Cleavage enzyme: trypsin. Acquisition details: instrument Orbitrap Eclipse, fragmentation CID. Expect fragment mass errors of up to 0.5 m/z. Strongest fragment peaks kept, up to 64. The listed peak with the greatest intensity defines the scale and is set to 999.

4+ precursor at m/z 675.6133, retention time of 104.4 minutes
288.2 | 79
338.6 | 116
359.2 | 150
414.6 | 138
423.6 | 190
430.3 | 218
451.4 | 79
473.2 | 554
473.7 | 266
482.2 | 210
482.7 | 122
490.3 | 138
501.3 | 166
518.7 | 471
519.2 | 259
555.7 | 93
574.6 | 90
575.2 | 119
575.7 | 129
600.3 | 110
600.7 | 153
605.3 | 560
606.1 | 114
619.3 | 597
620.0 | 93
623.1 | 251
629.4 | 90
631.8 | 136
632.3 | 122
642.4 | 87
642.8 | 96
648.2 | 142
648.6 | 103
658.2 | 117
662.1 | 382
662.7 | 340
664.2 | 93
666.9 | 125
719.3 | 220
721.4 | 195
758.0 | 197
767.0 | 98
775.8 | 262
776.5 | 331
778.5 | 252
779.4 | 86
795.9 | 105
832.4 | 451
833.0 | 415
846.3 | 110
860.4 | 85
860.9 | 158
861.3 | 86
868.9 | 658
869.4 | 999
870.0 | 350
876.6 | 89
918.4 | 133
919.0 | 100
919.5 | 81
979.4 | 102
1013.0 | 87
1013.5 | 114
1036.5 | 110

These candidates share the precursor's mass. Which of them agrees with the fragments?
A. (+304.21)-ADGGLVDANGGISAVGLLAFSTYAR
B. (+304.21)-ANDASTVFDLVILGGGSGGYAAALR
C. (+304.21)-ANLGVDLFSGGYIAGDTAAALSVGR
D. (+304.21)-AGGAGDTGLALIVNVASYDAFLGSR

Result: B, (+304.21)-ANDASTVFDLVILGGGSGGYAAALR. Matched b and y ion counts: 1 for A, 18 for B, 2 for C and 1 for D.

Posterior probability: 99%
Assignments: 869.4: y18^2; 605.3: b3; 473.2: b2-17; 518.7: y12^2; 832.4: b13^2; 778.5: y8; 430.3: y4; 721.4: y7; 501.3: y5; 359.2: y3; 490.3: b2; 631.8: y14^2; 918.4: y19^2 or b16^2; 606.1: b3 M+1; 1036.5: y12; 979.4: y11; 664.2: y6; 1013.0: y21^2; 779.4: y8 M+1; 288.2: y2